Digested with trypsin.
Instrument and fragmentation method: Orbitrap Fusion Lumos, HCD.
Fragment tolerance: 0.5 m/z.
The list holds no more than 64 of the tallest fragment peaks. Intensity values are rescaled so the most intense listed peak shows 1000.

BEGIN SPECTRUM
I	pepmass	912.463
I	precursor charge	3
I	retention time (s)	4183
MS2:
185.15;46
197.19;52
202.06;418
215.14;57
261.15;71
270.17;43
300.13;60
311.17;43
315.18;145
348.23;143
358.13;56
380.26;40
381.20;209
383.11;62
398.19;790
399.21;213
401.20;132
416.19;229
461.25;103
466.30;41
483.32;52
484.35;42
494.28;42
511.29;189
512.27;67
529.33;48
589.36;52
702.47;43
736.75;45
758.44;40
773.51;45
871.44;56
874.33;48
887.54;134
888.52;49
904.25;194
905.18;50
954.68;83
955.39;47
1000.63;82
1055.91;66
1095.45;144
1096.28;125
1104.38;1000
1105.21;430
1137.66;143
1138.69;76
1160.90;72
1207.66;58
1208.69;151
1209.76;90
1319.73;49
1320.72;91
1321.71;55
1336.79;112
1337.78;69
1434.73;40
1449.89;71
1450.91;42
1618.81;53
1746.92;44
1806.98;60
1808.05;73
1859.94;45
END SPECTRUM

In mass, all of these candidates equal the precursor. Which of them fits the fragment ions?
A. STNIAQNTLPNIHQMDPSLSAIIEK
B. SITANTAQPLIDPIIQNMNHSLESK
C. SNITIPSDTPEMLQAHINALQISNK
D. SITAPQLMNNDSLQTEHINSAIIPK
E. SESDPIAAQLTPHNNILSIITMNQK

C (SNITIPSDTPEMLQAHINALQISNK). Ion matches (b and y): 4 for A, 0 for B, 22 for C, 1 for D and 2 for E.

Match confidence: highly likely, 90%
Matched peaks: b2-NH3 185.15; b2 202.06; y2 261.15; b3 315.18; y3 348.23; b4-H2O 398.19; b4 416.19; y4 461.25; b5-H2O 511.29; b5 529.33; y5 589.36; y6 702.47; y7 773.51; y8 887.54; y8 isotope 888.52; y16²⁺ 904.25; y17²⁺ 954.68; y9 1000.63; y20-H2O²⁺ or y20-NH3²⁺ 1095.45; y20²⁺ 1104.38; y10 1137.66; y10 isotope 1138.69; y21²⁺ 1160.90; y11 1208.69; y11 isotope 1209.76; y12-NH3 1319.73; y12 1336.79; y12 isotope 1337.78; y13 1449.89; y13 isotope 1450.91; y16 1806.98; y16 isotope 1808.05